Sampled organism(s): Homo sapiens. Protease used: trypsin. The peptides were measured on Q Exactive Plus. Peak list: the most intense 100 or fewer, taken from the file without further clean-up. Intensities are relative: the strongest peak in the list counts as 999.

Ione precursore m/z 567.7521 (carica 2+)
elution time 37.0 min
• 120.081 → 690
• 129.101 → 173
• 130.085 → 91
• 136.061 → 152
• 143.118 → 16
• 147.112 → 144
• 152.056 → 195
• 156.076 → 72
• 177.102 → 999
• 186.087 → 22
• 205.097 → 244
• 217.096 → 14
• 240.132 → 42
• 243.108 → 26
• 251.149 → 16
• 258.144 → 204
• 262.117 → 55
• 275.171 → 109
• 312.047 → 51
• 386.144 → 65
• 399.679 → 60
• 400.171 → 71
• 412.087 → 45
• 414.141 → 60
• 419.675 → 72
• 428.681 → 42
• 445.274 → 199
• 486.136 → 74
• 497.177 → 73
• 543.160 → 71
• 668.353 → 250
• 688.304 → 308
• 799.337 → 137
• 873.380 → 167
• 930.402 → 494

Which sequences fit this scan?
{"GFGGQY[+79.9663]GIQK": 0.99}

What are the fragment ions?
- a2, 177.102
- immonium F, 120.081
- y8, 930.402
- y5, 688.304
- b2, 205.097
- y2-NH3, 258.144
- y4, 445.274
- y1-H2O, 129.101
- y7, 873.380
- y1, 147.112
- y6-NH3, 799.337
- y2, 275.171
- y1-NH3, 130.085
- GGQY[+79.9663] internal, 486.136
- y6-NH3(2+), 400.171
- Y[+79.9663]GI internal, 414.141
- b3, 262.117
- y7-NH3(2+), 428.681
- GGQ internal, 243.108
- GQ internal, 186.087

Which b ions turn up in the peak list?
b2 and b3.

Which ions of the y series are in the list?
y1, y2, y4, y5, y7 and y8.

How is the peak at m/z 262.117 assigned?
The signal at m/z 262.117 is annotated b3: the first 3 residues (GFG), charge 1+.